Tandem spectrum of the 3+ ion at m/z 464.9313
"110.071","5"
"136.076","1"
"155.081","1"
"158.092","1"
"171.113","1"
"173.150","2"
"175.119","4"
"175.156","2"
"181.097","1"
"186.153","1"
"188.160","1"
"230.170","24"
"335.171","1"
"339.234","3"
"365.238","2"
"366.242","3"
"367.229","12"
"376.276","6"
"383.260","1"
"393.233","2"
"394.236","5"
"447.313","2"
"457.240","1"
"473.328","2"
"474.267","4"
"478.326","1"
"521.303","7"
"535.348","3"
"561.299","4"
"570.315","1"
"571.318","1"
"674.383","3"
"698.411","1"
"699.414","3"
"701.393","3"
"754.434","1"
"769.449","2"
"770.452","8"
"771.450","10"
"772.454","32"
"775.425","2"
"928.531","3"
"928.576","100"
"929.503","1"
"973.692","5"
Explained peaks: 175.119 = y1 +R, 474.267 = y4 +PTT, 561.299 = y5 +S, 674.383 = y6 +L, 775.425 = y7 +T, 929.503 = y9 +GP, 367.229 = b1 +(tmt)-H, 521.303 = b3 +PG, 158.092 = y1-NH3, 457.240 = y4-NH3, 701.393 = b5-H2O, 339.234 = a1, 110.071 = immonium H, 230.170 = intact tag
Putative IDs: {"(tmt)-HPGPTLSPTTR": 0.99}
Mods: a TMT 6/10/11-plex tag on the N-terminus | Backbone bonds with an ion: 8 of 10 | Protein's organism: Homo sapiens | Measured neutral mass: 1391.772 Da

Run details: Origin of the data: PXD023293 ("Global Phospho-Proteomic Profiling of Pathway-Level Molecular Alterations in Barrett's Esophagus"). The material is from Homo sapiens. Digest: trypsin. Mass spectrometer used: Q Exactive HF-X. Fragment m/z values are singly charged equivalents where a charge could be assigned, and as recorded otherwise.